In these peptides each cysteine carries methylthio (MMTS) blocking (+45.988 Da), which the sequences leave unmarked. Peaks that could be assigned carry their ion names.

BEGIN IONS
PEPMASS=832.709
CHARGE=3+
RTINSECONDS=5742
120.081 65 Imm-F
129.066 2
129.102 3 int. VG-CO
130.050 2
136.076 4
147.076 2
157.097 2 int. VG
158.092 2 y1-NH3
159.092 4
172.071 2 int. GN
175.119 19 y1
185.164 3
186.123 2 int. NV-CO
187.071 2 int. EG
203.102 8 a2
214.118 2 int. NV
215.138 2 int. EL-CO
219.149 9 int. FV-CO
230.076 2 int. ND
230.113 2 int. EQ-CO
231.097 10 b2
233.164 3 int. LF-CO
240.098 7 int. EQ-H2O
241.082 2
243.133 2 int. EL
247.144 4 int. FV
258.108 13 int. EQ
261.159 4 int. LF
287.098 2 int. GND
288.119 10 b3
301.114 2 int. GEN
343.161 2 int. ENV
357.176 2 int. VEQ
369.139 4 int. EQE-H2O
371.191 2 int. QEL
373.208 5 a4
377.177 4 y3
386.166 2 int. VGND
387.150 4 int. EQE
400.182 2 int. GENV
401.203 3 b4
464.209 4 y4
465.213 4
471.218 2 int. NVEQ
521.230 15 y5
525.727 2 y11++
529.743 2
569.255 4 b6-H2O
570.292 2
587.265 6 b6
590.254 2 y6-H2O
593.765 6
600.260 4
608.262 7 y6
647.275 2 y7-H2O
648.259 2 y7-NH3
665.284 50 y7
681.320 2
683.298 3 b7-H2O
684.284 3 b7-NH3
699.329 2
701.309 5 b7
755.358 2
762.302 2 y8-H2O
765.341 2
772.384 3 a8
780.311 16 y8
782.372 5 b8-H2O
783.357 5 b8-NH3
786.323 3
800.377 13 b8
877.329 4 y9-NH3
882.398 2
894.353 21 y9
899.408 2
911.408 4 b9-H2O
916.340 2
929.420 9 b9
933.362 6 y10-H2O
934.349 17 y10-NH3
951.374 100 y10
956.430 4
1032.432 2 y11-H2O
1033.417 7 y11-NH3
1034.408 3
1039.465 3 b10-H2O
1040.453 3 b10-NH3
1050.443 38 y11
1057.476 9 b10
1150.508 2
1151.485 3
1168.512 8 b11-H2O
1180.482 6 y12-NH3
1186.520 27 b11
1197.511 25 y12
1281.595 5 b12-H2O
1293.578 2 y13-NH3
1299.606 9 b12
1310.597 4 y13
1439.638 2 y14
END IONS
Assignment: TEGLGENVEQELFVGNDGSGSSDR - 0.99
Modified residues: none; Molecular formula: C101H158N30O44; Calculated mass: 2495.1048 Da; Bond coverage: 20 of 23; Protein match: RRM domain-containing protein (AXG93_203s1170, A0A176VK52); Protein's organism: Marchantia polymorpha; Residues whose order the peaks leave open: T1-E2, G5-E6, S22-D23

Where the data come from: organism=Marchantia polymorpha. Enzymatic digestion was performed using trypsin. Recorded with HCD fragmentation (instrument: Orbitrap Exploris 480).